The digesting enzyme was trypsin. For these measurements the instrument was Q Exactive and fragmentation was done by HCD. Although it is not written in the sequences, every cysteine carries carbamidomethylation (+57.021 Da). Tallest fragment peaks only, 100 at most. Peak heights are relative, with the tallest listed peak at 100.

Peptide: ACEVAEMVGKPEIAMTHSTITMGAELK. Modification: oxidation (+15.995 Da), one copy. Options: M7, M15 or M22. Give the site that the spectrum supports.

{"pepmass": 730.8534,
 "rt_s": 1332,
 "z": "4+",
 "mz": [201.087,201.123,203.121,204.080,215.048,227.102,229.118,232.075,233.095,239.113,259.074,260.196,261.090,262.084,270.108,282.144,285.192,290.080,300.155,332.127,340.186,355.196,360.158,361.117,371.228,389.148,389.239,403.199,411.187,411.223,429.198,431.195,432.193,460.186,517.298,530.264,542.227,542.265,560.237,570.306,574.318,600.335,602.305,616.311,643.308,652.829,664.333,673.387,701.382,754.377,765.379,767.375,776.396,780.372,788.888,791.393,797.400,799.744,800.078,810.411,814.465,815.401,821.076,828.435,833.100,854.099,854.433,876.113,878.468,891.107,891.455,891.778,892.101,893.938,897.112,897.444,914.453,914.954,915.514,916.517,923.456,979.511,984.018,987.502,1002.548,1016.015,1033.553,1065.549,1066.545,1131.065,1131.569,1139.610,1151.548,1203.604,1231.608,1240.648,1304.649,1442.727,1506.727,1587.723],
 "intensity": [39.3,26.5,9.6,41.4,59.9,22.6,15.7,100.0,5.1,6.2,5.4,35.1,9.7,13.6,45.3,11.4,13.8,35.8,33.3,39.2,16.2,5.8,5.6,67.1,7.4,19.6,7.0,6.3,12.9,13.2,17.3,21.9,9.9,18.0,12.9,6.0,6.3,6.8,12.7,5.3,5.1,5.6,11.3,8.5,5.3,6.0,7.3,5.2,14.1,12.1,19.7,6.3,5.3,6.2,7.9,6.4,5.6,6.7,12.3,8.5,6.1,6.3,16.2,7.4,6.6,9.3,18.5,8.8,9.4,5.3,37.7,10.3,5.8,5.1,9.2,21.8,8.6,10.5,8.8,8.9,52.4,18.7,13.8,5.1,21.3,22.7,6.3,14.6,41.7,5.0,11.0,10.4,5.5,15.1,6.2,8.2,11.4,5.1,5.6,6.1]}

The site is M22, that is, ACEVAEMVGKPEIAMTHSTITM(+15.99)GAELK. Placement on M22 fits y7 at 765.379, y9 at 979.511 and y10 at 1066.545; placement on M15 does not. The fragment evidence, y17++ at 923.456, y19++ at 1016.015 and y10 at 1066.545, agrees with M22 but not with M7.

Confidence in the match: 0.99
What each peak is: int AE 201.087, int EV-CO 201.123, a2 204.080, int PE 227.102, int EV 229.118, b2 232.075, int MT 233.095, int TH 239.113, y2 260.196, int EM 261.090, int CE-CO 262.084, int EVA-H2O 282.144, int VGK 285.192, int CE 290.080, int EVA 300.155, int AEM 332.127, int PEI 340.186, int KPE 355.196, int EMV 360.158, b3 361.117, y3-H2O 371.228, int CEV 389.148, y3 389.239, int PEIA 411.223, int EVAE 429.198, int VAEM 431.195, a4 432.193, b4 460.186, y5 517.298, int PEIAM 542.265, y11-CH4SO++ 570.306, y6-CH4SO 600.335, y11++ 602.305, int PEIAMT 643.308, y12++ 652.829, y6 664.333, y7-CH4SO 701.382, y21+++ 754.377, y7 765.379, y22+++ 797.400, y15++ 810.411, y8-CH4SO 814.465, y23+++ 821.076, y24+++ 854.099, y24+++ 13C 854.433, y8 878.468, y17-CH4SO++ 891.455, y25+++ 897.112, y25+++ 13C 897.444, y17-H2O++ 914.453, y17-H2O++ 13C 914.954, y9-CH4SO 915.514, y9-CH4SO 13C 916.517, y17++ 923.456, y9 979.511, y19-CH4SO++ 984.018, y18++ 987.502, y10-CH4SO 1002.548, y19++ 1016.015, y20-CH4SO++ 1033.553, y20++ 1065.549, y10 1066.545, y21++ 1131.065, y21++ 13C 1131.569, y11-CH4SO 1139.610, y11 1203.604, y12-CH4SO 1240.648, y12 1304.649, y14-CH4SO 1442.727, y14 1506.727